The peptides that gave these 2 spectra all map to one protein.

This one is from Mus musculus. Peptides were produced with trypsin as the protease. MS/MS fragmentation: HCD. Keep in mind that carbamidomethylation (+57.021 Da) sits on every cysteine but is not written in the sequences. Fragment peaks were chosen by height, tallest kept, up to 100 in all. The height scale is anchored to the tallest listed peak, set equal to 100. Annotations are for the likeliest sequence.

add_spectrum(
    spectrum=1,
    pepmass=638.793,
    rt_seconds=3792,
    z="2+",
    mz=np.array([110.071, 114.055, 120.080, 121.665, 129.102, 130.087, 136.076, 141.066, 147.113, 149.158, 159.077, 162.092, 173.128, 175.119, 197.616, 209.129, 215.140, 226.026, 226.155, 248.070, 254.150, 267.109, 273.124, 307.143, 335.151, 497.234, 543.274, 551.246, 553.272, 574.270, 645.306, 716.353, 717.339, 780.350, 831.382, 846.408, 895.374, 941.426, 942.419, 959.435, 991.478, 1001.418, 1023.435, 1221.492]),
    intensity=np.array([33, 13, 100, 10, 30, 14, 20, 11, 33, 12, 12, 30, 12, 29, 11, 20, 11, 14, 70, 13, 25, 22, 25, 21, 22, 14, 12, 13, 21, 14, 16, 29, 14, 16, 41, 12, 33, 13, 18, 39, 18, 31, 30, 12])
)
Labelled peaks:
- 175.12: y1 +R
- 335.15: y2 +C
- 780.35: y6
- 895.37: y7 +D
- 1023.44: y8 +Q
- 141.07: b1 +[+26.0157]-N
- 254.15: b2 +L
- 497.23: b4 +QD
- 942.42: b8
- 716.35: y6-CH4SO
- 831.38: y7-CH4SO
- 959.44: y8-CH4SO
- 551.25: b5-NH3
- 226.16: a2
Proposed peptides:
1. [+26.0157]-NLQDAM[+15.9949]QVCR (confidence 90%)

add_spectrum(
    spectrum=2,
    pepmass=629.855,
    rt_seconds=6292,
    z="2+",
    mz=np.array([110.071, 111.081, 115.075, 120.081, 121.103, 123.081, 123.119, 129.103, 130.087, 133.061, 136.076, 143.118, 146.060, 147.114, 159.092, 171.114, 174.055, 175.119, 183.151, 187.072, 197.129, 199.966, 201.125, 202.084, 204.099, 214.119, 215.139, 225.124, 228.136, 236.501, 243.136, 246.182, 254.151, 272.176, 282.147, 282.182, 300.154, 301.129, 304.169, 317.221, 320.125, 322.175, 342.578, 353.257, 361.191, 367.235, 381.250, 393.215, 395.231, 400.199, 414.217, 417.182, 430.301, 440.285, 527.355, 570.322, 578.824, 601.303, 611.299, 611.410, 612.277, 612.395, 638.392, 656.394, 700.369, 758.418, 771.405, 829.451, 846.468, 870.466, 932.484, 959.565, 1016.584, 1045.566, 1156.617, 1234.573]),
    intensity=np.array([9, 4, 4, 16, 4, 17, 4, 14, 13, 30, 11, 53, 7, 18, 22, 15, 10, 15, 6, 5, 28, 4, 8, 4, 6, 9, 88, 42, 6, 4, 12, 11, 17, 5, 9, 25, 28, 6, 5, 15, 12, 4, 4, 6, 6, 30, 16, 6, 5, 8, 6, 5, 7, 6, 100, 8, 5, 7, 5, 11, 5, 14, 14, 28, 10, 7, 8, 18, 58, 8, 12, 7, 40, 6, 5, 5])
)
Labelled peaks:
- 147.11: y1 +K
- 246.18: y2 +V
- 317.22: y3 +A
- 430.30: y4 +L
- 527.36: y5 +P
- 656.39: y6 +E
- 846.47: y7 +W[+3.9949]
- 959.57: y8 +I
- 1016.58: y9 +G
- 243.14: b2 +EL
- 300.15: b3 +G
- 129.10: y1-H2O
- 130.09: y1-NH3
- 638.39: y6-H2O
- 829.45: y7-NH3
- 225.12: b2-H2O
- 282.15: b3-H2O
- 395.23: b4-H2O
- 215.14: a2
- 143.12: int LG-CO
- 171.11: int LG
- 282.18: int PLA
- 304.17: int IW[+3.9949]
- 320.13: int W[+3.9949]E
- 381.25: int PLAV
- 159.09: Imm-W
Proposed peptides:
1. ELGIW[+3.9949]EPLAVK (confidence 90%)

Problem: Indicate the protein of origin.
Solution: T-complex protein 1 subunit gamma (Cct3, P80318).

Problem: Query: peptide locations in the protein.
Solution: NLQDAMQVCR (390-399), ELGIWEPLAVK (492-502).

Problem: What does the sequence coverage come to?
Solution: 21 of 545 residues (4%).